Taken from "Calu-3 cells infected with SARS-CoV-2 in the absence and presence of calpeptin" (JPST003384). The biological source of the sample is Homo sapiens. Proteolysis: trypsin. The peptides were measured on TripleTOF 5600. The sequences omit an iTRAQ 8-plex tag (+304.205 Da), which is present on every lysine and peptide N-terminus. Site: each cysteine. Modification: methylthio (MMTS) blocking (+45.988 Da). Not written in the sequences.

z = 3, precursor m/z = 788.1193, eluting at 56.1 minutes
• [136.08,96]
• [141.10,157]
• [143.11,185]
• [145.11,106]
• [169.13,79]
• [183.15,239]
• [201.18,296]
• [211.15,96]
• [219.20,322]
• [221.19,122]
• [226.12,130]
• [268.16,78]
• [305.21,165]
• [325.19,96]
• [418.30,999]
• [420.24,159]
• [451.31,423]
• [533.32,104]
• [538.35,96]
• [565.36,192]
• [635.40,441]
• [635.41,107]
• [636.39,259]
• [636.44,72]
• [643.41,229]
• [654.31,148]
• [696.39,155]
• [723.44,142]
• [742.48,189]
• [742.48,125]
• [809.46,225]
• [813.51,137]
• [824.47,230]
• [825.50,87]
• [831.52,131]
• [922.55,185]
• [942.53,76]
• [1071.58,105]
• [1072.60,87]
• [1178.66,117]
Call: LPQVAEEISGPLTSANK
P(correct): 99%
Mods: only the fixed ones
Formula: C90[13C]14H176N26[15N]2O33
Monoisotopic mass: 2361.3365 Da
Mass error: -0.2 ppm
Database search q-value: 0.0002
Protein match: Flotillin-1 (FLOT1, O75955)
Species: Homo sapiens
Measured neutral mass: 2361.336 Da
Marked peaks: 418.30 -> b1; 451.31 -> y1; 636.39 -> y3; 824.47 -> y5; 643.41 -> b3; 565.36 -> y2; 742.48 -> b4; 305.21 -> intact tag; 723.44 -> y4; 813.51 -> b5; 1178.66 -> y9; 325.19 -> int PQV; 268.16 -> int GPL